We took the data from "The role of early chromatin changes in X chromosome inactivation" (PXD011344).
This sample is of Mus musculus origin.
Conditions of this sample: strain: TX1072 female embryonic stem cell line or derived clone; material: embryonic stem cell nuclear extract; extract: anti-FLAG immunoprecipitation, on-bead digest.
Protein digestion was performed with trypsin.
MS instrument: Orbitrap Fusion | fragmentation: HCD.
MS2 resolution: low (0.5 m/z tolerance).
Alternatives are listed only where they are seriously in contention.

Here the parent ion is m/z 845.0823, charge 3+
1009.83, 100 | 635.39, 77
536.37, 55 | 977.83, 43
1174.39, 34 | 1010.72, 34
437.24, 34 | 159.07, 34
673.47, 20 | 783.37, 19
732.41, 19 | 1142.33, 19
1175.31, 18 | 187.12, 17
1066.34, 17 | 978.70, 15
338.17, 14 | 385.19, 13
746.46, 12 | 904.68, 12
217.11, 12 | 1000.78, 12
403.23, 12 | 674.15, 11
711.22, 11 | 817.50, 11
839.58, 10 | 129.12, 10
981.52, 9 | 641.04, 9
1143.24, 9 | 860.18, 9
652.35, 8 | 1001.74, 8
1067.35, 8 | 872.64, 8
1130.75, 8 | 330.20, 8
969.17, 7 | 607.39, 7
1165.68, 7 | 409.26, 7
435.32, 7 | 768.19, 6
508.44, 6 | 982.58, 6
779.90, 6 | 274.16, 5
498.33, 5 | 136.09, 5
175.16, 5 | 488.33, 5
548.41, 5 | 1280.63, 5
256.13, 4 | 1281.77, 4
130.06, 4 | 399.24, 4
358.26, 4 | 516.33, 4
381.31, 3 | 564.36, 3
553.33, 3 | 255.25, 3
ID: SVSELPIM[+15.9949]HQDWLNGKEFKCR, firm, 99%
Theoretical neutral mass: 2532.2253 Da
Error: -0.1 ppm
Intensity explained: 51%
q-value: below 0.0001
Measured neutral mass: 2532.225 Da
Residues whose order the peaks leave open: S1-V2, P6-I7, H9-D11, W12-L13, N14-E17, F18-C20
Interpreted peaks:
159.07: immonium W
175.16: y1
187.12: b2
256.13: b3-H2O
274.16: b3
385.19: b4-H2O
403.23: b4
437.24: b8^2+
488.33: a5
498.33: b5-H2O
516.33: b5
536.37: y4-NH3
553.33: y4
641.04: y10^2+
673.47: y16^3+
711.22: y17^3+ or b12-H2O^2+
783.37: y19^3+
904.68: y14^2+
981.52: y8
982.58: y8 13C
1000.78: y16-H2O^2+
1009.83: y16^2+
1066.34: y17^2+
1130.75: y18^2+
1174.39: y19^2+
1280.63: y10
1281.77: y10 13C